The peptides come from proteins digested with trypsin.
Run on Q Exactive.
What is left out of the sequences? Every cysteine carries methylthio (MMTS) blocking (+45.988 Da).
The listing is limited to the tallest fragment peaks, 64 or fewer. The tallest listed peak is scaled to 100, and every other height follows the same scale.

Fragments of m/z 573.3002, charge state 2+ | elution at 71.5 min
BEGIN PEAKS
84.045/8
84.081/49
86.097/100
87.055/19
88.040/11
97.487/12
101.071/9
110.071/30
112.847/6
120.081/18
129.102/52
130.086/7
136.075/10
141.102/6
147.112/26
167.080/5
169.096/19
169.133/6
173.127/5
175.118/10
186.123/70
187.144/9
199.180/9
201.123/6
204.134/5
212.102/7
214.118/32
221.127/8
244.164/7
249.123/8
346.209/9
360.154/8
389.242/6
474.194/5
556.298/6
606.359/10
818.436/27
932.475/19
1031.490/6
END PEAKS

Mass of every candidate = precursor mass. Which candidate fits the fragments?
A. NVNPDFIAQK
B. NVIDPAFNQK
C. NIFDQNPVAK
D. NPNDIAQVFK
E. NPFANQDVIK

NVNPDFIAQK, candidate A.

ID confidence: near certain, 99%
Peak assignments: {"147.112": "y1+", "346.209": "y3+", "606.359": "y5+", "818.436": "y7+", "932.475": "y8+", "214.118": "b2+", "129.102": "y1-H2O+", "130.086": "y1-NH3+", "87.055": "a1+", "186.123": "a2+", "212.102": "NP internal", "360.154": "PDF internal", "474.194": "NPDF internal", "84.045": "immonium Q-NH3", "84.081": "immonium K-NH3", "86.097": "immonium L/I", "88.040": "immonium D", "101.071": "immonium Q", "120.081": "immonium F"}